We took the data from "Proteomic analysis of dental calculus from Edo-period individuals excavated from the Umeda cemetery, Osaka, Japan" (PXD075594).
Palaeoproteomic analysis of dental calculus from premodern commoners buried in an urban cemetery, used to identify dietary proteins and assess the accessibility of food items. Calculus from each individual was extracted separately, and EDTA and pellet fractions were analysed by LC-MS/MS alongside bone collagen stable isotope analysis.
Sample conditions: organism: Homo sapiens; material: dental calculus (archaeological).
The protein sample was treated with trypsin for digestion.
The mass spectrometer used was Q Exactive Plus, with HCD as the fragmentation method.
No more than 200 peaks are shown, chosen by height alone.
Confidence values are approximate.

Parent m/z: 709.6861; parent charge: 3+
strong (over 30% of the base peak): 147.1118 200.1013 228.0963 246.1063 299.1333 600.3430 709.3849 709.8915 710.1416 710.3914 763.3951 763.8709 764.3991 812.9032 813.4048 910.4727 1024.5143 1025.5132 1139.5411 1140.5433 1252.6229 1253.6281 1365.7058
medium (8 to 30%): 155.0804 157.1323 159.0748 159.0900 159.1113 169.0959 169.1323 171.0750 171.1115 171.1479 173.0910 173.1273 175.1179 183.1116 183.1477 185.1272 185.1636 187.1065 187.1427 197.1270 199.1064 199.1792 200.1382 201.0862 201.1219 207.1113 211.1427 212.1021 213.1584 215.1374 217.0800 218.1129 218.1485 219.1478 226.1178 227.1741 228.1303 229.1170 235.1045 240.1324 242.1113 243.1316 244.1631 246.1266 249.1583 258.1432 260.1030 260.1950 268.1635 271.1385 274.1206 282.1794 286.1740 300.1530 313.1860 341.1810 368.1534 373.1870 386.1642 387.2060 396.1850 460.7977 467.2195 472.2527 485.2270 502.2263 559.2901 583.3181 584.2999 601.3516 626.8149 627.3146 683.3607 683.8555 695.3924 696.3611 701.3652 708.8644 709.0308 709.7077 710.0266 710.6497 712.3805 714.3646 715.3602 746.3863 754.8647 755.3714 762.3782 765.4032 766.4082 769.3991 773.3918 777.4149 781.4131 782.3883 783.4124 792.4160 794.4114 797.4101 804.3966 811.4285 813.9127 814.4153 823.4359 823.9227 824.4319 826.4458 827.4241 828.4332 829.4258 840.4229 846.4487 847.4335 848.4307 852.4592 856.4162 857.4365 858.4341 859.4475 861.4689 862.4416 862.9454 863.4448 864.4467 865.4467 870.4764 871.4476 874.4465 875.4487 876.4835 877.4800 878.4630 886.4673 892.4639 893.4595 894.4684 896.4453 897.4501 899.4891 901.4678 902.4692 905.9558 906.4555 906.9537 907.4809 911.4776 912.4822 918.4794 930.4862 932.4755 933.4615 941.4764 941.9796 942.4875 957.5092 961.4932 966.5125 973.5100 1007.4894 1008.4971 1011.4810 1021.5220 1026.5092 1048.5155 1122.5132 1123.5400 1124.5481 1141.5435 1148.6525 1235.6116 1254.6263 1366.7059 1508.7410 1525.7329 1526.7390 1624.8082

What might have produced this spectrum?
SGTASVVC[Carbamidomethyl]LLN[Deamidated]NFYPREAK - high

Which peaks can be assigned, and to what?
y1 147.1118, internal-TA-H2O 155.0804, internal-GT 159.0748, internal-SV-CO 159.1113, internal-SV-H2O 169.0959, internal-TA 173.0910, internal-SV 187.1065, internal-LL-CO 199.1792, y2-H2O 200.1382, internal-EA 201.0862, y2-NH3 201.1219, a3 218.1129, y2 218.1485, internal-LL 227.1741, b3-H2O 228.0963, internal-LN[Deamidated] 229.1170, internal-ASV-H2O 240.1324, b3 246.1063, internal-C[Carbamidomethyl]L-CO 246.1266, internal-ASV 258.1432, internal-VC[Carbamidomethyl] 260.1030, internal-SVV-H2O 268.1635, internal-C[Carbamidomethyl]L 274.1206, internal-SVV 286.1740, b4-H2O 299.1333, internal-VC[Carbamidomethyl]L 373.1870, b5-H2O 386.1642, internal-C[Carbamidomethyl]LL 387.2060, internal-VVC[Carbamidomethyl]L 472.2527, b6-H2O 485.2270, internal-C[Carbamidomethyl]LLN[Deamidated] 502.2263, y5-NH3 583.3181, b7-H2O 584.2999, y5 600.3430, y5 M+1 601.3516, y10^2 626.8149, y10^2 M+1 627.3146, y11^2 683.3607, y12-NH3^2 754.8647, y12-NH3^2 M+1 755.3714, y13-NH3^2 804.3966, y13^2 812.9032, y13^2 M+1 813.4048, y13^2 M+2 813.9127, y13^2 M+3 814.4153, y14^2 862.4416, y14^2 M+1 862.9454, y14^2 M+2 863.4448, y7-H2O 892.4639, y15-NH3^2 897.4501, y15^2 905.9558, y15^2 M+1 906.4555, y15^2 M+2 906.9537, y7 910.4727, y7 M+1 911.4776, y7 M+2 912.4822, y16-H2O^2 932.4755, y16^2 941.4764, y16^2 M+1 941.9796, y16^2 M+2 942.4875, y8-NH3 1007.4894, y8-NH3 M+1 1008.4971, y8 1024.5143, y8 M+1 1025.5132, y8 M+2 1026.5092, y9-NH3 1122.5132, y9 1139.5411, y9 M+1 1140.5433, y9 M+2 1141.5435, y10 1252.6229, y10 M+1 1253.6281, y10 M+2 1254.6263, y11 1365.7058, y11 M+1 1366.7059, y12 1525.7329, y12 M+1 1526.7390, y13 1624.8082

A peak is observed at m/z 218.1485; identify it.
m/z 218.1485 represents y2, namely the last 2 residues (AK), charge 1+.

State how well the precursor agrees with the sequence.
The m/z calculates to 709.6895, so the error is -4.8 ppm.

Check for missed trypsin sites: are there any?
The count is 1, after R16.